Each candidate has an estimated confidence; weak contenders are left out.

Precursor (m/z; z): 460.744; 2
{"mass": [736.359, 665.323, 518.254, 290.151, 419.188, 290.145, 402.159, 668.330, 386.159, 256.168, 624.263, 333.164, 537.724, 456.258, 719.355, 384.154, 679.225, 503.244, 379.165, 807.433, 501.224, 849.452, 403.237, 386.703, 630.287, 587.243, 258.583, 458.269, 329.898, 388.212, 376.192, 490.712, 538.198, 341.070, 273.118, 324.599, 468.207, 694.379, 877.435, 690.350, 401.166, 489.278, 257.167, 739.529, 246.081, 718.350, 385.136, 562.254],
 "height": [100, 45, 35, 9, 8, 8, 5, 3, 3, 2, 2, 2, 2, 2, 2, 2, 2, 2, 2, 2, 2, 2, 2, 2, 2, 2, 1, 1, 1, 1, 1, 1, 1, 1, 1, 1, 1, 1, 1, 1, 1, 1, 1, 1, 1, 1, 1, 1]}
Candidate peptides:
#1 AIAFVEDR, 99%
Matched intensity: 77%
Measured neutral mass: 919.473 Da
Fragment annotation:
| m/z | ion |
|---|---|
| 256.168 | b3 |
| 273.118 | y2-NH3 |
| 290.145 | y2 |
| 333.164 | y5^2+ |
| 402.159 | y3-NH3 |
| 403.237 | b4 |
| 419.188 | y3 |
| 501.224 | y4-NH3 |
| 518.254 | y4 |
| 665.323 | y5 |
| 718.350 | y6-H2O |
| 736.359 | y6 |
| 849.452 | y7 |

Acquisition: The material is from Caulobacter vibrioides NA1000. Periplasmic/OM extraction with Zwittergent, FASP digestion with trypsin or trypsin/Glu-C, nanoElute C18 column, timsTOF Pro PASEF, Mascot search. The sample: strain: NA1000; medium: PYE. Protease for the digest: trypsin. For these measurements the instrument was timsTOF Pro.